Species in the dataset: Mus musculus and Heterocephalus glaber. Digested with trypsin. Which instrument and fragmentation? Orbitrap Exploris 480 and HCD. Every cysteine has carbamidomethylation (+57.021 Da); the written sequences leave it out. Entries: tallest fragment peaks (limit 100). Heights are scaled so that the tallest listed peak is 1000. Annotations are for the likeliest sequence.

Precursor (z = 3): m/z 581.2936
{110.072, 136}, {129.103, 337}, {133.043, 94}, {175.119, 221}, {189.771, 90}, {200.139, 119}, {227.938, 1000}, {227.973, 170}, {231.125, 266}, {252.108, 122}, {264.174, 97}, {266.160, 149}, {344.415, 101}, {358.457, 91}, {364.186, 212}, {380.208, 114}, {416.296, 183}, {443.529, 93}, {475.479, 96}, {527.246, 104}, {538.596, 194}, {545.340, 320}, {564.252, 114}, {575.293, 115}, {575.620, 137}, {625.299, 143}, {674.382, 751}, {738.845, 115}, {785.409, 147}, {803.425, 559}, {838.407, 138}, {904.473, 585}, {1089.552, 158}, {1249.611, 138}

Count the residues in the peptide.
Length: 14 residues.

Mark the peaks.
y1 (175.119); y3 (416.296); y4 (545.340); y5 (674.382); y6 (803.425); y7 (904.473); y9 (1089.552); y10^2 (625.299); y13^3 (538.596); b2 (266.160); b3 (380.208); b7 (838.407); y3-17^2 (200.139); y6-18 (785.409); p-18^3 (575.293); p-17^3 (575.620); internal HN (252.108); Imm-H (110.072); Imm-C(cam) (133.043)

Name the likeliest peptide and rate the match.
KHNLCGQTEEEKIR (0.99)